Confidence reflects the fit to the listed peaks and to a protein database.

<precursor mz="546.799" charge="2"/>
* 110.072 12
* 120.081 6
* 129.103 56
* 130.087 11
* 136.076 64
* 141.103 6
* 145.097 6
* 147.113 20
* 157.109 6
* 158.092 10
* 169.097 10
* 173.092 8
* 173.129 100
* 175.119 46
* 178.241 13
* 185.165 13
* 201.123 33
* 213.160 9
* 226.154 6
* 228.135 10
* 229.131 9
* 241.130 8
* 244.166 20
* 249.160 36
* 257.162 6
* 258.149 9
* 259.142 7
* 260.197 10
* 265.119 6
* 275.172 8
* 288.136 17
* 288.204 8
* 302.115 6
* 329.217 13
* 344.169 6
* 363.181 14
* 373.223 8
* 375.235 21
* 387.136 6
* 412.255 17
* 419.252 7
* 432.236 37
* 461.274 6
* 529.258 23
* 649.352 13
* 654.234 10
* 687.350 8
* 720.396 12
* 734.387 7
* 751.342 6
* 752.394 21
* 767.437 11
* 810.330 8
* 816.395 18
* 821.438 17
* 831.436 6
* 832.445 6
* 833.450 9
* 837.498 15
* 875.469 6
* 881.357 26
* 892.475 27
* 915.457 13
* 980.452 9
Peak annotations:
147.113 → y1 +K
275.172 → y2 +Q
461.274 → y4 +SV
649.352 → y6 +TS
720.396 → y7 +A
821.438 → y8 +T
892.475 → y9 +A
201.123 → b2 +SI
129.103 → y1-H2O
130.087 → y1-NH3
257.162 → y2-H2O
258.149 → y2-NH3
173.129 → a2
244.166 → a3
Peptide matches: {"SIATATSSVQK": "99%"}
Modified residues: none
Intensity explained: 34%
Bond coverage: 7 of 10
Protein match: Aspartate carbamoyltransferase catalytic subunit (pyrB, Q2RK43)
Termini: one end was not made by the enzyme

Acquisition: Organism of origin: Moorella thermoacetica ATCC 39073. Sample details: strain: ATCC 39073. Enzyme: trypsin. Spectra were recorded on Orbitrap Fusion Lumos using HCD fragmentation.